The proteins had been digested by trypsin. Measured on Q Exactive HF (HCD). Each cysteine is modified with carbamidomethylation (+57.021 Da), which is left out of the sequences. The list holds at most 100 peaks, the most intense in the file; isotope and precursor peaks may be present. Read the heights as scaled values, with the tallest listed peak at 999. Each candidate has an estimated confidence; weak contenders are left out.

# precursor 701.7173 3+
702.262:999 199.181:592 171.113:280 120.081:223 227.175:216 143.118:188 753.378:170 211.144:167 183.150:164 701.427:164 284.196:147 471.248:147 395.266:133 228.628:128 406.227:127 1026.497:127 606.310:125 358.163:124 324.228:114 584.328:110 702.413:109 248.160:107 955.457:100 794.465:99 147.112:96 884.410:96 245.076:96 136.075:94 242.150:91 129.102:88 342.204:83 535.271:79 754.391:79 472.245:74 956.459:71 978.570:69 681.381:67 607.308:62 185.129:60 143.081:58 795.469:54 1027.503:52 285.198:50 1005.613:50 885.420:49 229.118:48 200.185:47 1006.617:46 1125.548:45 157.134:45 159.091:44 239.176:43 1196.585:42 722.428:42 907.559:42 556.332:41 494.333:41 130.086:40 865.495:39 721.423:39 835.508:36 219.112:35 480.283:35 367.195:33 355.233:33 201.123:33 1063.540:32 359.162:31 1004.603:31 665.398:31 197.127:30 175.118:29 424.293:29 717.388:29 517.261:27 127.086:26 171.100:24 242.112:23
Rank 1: LIDEIPIIAVAAMFAEGTTK - 0.99
Elemental formula: C96H159N21O29S
Precursor mass error: -1.5 ppm
Matched intensity: 60%
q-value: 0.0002
Precursor neutral mass: 2102.130 Da
Order taken from the database: G17-T18
Annotated peaks: 147.11 is y1, 248.16 is y2, 406.23 is y4, 535.27 is y5, 606.31 is y6, 753.38 is y7, 884.41 is y8, 955.46 is y9, 1026.50 is y10, 1125.55 is y11, 1196.59 is y12, 227.18 is b2, 342.20 is b3, 471.25 is b4, 584.33 is b5, 681.38 is b6, 794.47 is b7, 907.56 is b8, 978.57 is b9, 129.10 is y1-H2O, 130.09 is y1-NH3, 517.26 is y5-H2O, 199.18 is a2, 556.33 is a5, 143.08 is internal-AA, 157.13 is internal-IA-CO, 183.15 is internal-IP-CO, 185.13 is internal-IA, 201.12 is internal-ID-CO, 211.14 is internal-IP, 219.11 is internal-FA, 229.12 is internal-ID, 242.15 is internal-AVA, 245.08 is internal-DE, 324.23 is internal-IPI, 355.23 is internal-IAVA, 358.16 is internal-IDE, 395.27 is internal-PIIA, 494.33 is internal-PIIAV, 120.08 is F immonium, 200.19 is a2 13C, 607.31 is y6 13C, 795.47 is b7 13C, 885.42 is y8 13C, 956.46 is y9 13C, 1027.50 is y10 13C
Likely interfering peptide: VALLGILGAILGYK (2+, m/z 700.95): 171.11 is b2, 284.20 is b3, 367.20 is y3, 480.28 is y4, 721.42 is y7